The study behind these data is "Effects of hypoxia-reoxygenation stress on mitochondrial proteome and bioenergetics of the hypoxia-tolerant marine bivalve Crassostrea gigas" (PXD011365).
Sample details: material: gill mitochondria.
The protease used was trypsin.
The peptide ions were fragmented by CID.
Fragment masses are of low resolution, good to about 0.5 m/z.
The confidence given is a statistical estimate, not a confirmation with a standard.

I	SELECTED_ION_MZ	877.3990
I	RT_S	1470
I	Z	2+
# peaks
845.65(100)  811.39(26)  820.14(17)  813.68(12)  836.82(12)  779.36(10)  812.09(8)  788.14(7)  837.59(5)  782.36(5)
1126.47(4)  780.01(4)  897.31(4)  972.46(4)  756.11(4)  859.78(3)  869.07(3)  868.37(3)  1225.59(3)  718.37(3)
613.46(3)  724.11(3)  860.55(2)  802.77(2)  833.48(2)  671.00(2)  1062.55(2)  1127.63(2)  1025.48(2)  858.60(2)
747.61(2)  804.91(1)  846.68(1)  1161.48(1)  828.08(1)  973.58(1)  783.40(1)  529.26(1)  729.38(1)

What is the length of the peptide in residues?
Peptide length = 15 residues.

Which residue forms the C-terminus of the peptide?
Arginine [R].

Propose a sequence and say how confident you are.
DQGLDVTKDNM[+15.9949]AM[+15.9949]QR (0.99)

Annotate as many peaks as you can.
mz,ion
782.36,y6+
897.31,y7+
1126.47,y9+
1225.59,y10+
613.46,y10++
671.00,y11++
820.14,y14++
529.26,b5+
729.38,b7+
972.46,b9+
868.37,parent-H2O++
783.40,y6+ isotope
973.58,b9+ isotope
1127.63,y9+ isotope

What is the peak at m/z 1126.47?
mz=1126.47; ion=y9+; description=the last 9 residues (TKDNMAMQR), charge 1+

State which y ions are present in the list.
y6, y7, y9, y10, y11 and y14.